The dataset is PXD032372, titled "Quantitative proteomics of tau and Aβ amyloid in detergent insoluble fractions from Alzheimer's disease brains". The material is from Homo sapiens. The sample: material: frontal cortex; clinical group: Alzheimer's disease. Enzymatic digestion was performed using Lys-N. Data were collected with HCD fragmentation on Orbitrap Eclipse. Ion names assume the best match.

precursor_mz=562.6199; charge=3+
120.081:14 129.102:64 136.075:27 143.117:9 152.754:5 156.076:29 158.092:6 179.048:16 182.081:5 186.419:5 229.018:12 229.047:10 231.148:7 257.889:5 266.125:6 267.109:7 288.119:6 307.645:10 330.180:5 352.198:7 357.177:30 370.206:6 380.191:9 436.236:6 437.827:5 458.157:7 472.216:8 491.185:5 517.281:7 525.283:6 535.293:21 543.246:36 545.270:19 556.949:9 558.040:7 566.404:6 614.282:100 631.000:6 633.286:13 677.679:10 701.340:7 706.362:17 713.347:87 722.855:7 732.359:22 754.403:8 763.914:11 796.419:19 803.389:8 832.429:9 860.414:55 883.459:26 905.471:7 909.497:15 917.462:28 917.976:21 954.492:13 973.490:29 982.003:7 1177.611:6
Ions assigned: 179.048: y1+, 472.216: y3+, 543.246: y4+, 614.282: y5+, 307.645: y5++, 713.347: y6+, 357.177: y6++, 883.459: y8+, 954.492: y9+, 633.286: b5+, 732.359: b6+, 803.389: b7+, 860.414: b8+, 973.490: b9+, 754.403: b14++, 796.419: b8-CH4SO+, 909.497: b9-CH4SO+, 556.949: parent-NH3+++
Rank 1: KLM(ox)DEVAGIVAARHC(cam)
Est. probability: 0.99
Chemical formula: C70H120N22O22S2
Precursor error: -0.6 ppm
Intensity explained: 52%
Bonds covered: 9 of 14
Order taken from the database: K1-E5, R13-H14